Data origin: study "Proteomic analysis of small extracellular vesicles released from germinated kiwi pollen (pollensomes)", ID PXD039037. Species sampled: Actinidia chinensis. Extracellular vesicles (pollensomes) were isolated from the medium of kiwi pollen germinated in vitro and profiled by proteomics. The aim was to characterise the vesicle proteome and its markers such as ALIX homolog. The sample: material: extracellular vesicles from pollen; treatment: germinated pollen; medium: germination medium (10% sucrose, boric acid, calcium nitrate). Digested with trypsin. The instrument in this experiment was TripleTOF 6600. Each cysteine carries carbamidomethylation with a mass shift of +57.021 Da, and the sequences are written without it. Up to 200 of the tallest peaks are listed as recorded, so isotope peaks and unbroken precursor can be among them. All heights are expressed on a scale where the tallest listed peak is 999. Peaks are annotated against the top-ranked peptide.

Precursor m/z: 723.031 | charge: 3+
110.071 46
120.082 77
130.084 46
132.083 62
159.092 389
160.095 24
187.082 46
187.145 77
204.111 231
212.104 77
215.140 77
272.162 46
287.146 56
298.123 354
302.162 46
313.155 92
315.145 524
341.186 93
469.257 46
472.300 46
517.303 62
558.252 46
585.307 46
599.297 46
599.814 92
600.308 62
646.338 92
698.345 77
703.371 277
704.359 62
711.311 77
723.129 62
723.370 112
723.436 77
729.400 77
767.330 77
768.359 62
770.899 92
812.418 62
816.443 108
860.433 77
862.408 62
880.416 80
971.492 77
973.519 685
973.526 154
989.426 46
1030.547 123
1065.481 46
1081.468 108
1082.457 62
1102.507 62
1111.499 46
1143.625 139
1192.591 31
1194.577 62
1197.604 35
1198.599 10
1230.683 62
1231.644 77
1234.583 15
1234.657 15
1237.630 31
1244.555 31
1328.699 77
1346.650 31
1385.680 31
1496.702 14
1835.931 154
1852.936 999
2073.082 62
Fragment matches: immonium H at 110.071, immonium F at 120.082, y1-NH3 at 130.084, immonium W at 159.092, immonium W 13C at 160.095, int(PN) at 212.104, a2 at 287.146, b2-NH3 at 298.123, b2 at 315.145, y3 at 341.186, y4 at 469.257, y5-NH3 at 599.297, y6 at 729.400, y14^2+ at 770.899, y15-H2O^2+ at 812.418, y8 at 973.526, b10 at 1081.468, y10 at 1143.625, b11 at 1194.577, y12 at 1328.699, y17-NH3 at 1835.931, y17 at 1852.936
Call: WQPNTPDGQGLPFLFQHGK - near certain, 99%
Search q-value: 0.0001
Protein match: BEACH domain-containing protein (CEY00_Acc14608, A0A2R6QSA9)
Location: 2582-2600
Species: Actinidia chinensis
Observed mass: 2166.071 Da